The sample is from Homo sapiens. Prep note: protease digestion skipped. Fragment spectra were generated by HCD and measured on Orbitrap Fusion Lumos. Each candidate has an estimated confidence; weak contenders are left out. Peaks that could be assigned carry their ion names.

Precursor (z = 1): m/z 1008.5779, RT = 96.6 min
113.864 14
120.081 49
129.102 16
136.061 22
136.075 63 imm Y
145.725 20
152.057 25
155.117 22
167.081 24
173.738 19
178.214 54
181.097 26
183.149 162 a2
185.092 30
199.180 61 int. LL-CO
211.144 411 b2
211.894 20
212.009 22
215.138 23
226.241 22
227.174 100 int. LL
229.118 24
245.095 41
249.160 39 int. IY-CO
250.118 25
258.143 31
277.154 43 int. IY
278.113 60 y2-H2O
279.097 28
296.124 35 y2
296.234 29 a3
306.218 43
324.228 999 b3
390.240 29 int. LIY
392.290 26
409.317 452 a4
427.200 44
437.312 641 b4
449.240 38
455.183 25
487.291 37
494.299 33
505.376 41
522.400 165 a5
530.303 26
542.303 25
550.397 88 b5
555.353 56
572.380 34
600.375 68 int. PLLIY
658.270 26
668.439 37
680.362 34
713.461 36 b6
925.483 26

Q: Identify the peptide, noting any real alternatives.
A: LPLLIYNY
ID confidence: secure
Not ruled out: none found

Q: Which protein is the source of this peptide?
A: P2Y purinoceptor 6 (P2RY6, Q15077), residues 79 to 86.

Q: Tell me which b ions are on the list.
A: b2, b3, b4, b5 and b6.

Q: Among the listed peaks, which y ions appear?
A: y2.

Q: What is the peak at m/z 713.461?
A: The peak at m/z 713.461 is b6: the first 6 residues (LPLLIY), charge 1+.